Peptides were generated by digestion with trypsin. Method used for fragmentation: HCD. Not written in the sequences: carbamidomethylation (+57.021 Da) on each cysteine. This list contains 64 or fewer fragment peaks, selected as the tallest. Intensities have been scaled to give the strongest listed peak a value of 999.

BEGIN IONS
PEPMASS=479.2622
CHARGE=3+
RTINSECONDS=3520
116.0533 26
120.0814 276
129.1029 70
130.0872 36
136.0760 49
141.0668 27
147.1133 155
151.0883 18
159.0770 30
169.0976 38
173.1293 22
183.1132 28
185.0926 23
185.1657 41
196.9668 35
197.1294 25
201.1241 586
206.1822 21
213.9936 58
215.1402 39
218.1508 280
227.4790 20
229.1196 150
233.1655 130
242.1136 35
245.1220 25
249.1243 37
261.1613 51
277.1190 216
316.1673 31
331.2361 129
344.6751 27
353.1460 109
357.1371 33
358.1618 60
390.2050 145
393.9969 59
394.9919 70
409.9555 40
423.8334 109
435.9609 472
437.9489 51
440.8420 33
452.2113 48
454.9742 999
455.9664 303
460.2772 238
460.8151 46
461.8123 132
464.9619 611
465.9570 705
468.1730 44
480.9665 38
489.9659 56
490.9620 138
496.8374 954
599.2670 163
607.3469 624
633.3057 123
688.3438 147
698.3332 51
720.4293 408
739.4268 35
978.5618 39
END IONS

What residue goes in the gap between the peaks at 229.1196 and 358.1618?
The step is 129.0422; glutamate (E) has residue mass 129.0426 and matches it.

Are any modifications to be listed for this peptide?
None.

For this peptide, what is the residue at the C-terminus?
Residue: lysine (K).

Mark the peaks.
120.0814 = imm. F, 129.1029 = y1-H2O, 130.0872 = y1-NH3, 147.1133 = y1, 201.1241 = a2, 218.1508 = y2, 229.1196 = b2, 331.2361 = y3, 358.1618 = b3, 390.2050 = int. LFE, 460.2772 = y4, 599.2670 = b6-H2O, 607.3469 = y5, 698.3332 = b7-H2O, 720.4293 = y6

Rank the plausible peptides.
{"DLETGTVLFEIAK": "99%"}

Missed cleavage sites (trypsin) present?
No.

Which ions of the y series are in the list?
y1, y2, y3, y4, y5 and y6.